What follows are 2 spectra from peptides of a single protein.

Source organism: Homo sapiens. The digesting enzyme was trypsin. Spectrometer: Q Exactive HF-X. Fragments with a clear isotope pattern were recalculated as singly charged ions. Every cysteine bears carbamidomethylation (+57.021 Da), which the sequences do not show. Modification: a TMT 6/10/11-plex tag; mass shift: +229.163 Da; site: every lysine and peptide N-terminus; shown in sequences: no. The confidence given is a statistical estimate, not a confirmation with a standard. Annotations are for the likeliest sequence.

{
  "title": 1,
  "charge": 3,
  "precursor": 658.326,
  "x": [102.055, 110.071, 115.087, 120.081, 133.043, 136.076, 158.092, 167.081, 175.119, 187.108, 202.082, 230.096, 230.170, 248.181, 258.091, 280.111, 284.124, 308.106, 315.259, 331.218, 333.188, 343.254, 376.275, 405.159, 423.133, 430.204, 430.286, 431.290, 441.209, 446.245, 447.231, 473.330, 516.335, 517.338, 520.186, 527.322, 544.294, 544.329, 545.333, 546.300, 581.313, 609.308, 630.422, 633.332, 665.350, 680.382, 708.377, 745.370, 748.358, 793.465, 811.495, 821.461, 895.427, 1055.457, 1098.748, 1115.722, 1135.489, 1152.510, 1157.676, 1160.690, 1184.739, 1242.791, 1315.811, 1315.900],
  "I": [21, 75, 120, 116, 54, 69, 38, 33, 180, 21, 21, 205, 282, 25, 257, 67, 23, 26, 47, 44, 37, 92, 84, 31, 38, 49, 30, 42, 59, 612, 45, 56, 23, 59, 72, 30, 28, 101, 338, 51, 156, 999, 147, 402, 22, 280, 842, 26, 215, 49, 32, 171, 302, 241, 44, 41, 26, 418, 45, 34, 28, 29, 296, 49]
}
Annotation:
175.12 → y1 +R
333.19 → y3 +SA
447.23 → y4 +N
546.30 → y5 +V
633.33 → y6 +S
748.36 → y7 +D
895.43 → y8 +F
1055.46 → y9 +C
1152.51 → y10 +P
331.22 → b1 +T
446.25 → b2 +D
609.31 → b3 +Y
708.38 → b4 +V
821.46 → b5 +I
158.09 → y1-NH3
430.20 → y4-NH3
1135.49 → y10-NH3
581.31 → a3
680.38 → a4
793.47 → a5
187.11 → internal SV
202.08 → internal NS
230.10 → internal PC-CO
258.09 → internal PC
280.11 → internal CF-CO
308.11 → internal CF
405.16 → internal PCF
423.13 → internal CFD
520.19 → internal PCFD
120.08 → imm F
133.04 → imm C(cam)
136.08 → imm Y
230.17 → whole tag
Proposed peptides:
#1 TDYVIPCFDSVNSAR - near certain

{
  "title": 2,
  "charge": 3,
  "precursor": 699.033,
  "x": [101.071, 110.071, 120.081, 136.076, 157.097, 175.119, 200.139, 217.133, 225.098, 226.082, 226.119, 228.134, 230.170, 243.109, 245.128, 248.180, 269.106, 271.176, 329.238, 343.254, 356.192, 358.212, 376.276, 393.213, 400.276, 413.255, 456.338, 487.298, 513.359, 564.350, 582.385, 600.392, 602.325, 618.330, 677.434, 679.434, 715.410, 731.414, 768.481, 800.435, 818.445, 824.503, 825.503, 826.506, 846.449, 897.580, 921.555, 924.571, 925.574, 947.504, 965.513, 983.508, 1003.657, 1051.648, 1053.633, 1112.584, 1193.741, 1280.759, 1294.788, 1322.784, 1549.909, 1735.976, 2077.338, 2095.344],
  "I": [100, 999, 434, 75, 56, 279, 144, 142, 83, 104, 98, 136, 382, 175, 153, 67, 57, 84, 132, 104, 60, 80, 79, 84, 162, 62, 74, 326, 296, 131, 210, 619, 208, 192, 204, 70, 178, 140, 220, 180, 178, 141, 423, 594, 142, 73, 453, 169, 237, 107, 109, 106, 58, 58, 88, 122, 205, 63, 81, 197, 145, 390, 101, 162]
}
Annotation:
175.12 → y1 +R
487.30 → y5
602.33 → y6 +N[Deamidated]
715.41 → y7 +L
358.21 → y7²⁺
846.45 → y8 +M
983.51 → y9 +H
618.33 → b4
731.41 → b5 +L
818.45 → b6 +S
965.51 → b7 +F
1112.58 → b8 +F
271.18 → y2-NH3
413.26 → y4-NH3
800.44 → b6-H2O
947.50 → b7-H2O
110.07 → imm H
120.08 → imm F
230.17 → whole tag
Proposed peptides:
#1 DTTALSFFHMLN[Deamidated]GAALR - near certain

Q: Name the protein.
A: Leucine-rich PPR motif-containing protein, mitochondrial (LRPPRC, P42704).

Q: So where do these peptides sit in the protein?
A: TDYVIPCFDSVNSAR (478-492), DTTALSFFHMLNGAALR (783-799).

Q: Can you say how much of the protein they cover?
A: Coverage by residue: 32 of 1394 (2%).